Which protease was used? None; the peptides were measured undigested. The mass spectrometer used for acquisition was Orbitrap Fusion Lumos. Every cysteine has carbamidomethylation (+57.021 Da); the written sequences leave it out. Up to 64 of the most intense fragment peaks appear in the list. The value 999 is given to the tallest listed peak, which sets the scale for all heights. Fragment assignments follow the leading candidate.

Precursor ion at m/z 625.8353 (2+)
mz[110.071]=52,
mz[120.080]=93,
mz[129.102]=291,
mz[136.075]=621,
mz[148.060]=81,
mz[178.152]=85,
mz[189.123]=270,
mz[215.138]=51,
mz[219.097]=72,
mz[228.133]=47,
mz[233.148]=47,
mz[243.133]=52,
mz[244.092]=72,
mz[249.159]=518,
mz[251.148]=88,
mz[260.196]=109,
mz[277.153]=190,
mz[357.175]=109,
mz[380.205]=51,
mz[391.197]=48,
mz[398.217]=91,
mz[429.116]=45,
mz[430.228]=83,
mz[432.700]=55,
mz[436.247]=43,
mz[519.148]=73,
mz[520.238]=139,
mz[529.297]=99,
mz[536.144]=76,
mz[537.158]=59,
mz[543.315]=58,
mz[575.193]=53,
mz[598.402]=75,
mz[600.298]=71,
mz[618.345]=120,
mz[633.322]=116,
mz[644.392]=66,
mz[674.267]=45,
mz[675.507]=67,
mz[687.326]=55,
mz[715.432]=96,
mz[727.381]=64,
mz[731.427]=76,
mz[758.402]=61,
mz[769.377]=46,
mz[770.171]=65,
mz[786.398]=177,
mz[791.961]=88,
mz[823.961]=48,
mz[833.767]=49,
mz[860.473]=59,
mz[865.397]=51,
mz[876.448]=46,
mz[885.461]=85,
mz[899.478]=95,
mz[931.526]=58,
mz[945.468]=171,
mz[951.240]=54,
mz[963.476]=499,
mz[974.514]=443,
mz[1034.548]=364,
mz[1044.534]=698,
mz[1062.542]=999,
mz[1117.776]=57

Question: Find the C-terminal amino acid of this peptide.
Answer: A (alanine).

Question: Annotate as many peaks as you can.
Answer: y2 +VA at 189.123 | y6 at 618.345 | y7 +I at 731.427 | y8 +E at 860.473 | y9 +N at 974.514 | b2 +YL at 277.153 | b3 +N at 391.197 | b4 +E at 520.238 | b5 +I at 633.322 | b7 +KD at 876.448 | b8 +S at 963.476 | b9 +V at 1062.542 | b8-H2O at 945.468 | b9-H2O at 1044.534 | a2 at 249.159 | a9 at 1034.548 | internal-EI-CO at 215.138 | internal-LN at 228.133 | internal-EI at 243.133 | internal-NE at 244.092 | internal-LNE at 357.175 | internal-KDSV at 430.228 | imm Y at 136.075

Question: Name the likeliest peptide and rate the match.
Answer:
1. YLNEIKDSVVA (0.99)

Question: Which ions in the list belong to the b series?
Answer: b2, b3, b4, b5, b7, b8 and b9.

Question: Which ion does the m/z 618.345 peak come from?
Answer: Ion: y6. m/z: 618.345. Corresponds to the last 6 residues (KDSVVA), charge 1+.

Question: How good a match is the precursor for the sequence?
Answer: Compared with the calculated m/z (625.8350), the error amounts to +0.5 ppm.